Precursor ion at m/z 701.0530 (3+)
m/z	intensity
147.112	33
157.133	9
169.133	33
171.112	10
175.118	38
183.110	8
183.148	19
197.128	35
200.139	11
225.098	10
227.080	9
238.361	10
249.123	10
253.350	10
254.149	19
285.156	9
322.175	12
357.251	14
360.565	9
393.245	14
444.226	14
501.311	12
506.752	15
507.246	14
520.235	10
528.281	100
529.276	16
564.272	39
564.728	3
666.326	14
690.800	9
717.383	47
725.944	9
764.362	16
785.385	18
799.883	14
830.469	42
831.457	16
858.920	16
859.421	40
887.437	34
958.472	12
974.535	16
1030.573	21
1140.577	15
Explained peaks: 175.118 = y1, 501.311 = y4, 717.383 = y6, 830.469 = y7, 1030.573 = y9, 225.098 = b2, 887.437 = b8, 444.226 = b8++, 958.472 = b9, 1140.577 = b11-H2O
Putative IDs:
* SHPLFAYAALSLLSEIVNR - probable, 90%
Molecular formula: C97H153N25O27
Bond coverage: 8 of 18
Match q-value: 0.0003
From protein: Uncharacterized protein (PHATR_10319, B5Y4R1)
Location: 861-879
Organism: Phaeodactylum tricornutum

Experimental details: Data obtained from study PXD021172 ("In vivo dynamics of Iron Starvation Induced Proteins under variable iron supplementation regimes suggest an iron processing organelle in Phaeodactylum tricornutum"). The sample was sourced from Phaeodactylum tricornutum. Sample conditions: material: cells. For digestion, trypsin was used. The mass spectrometer was Q Exactive Plus.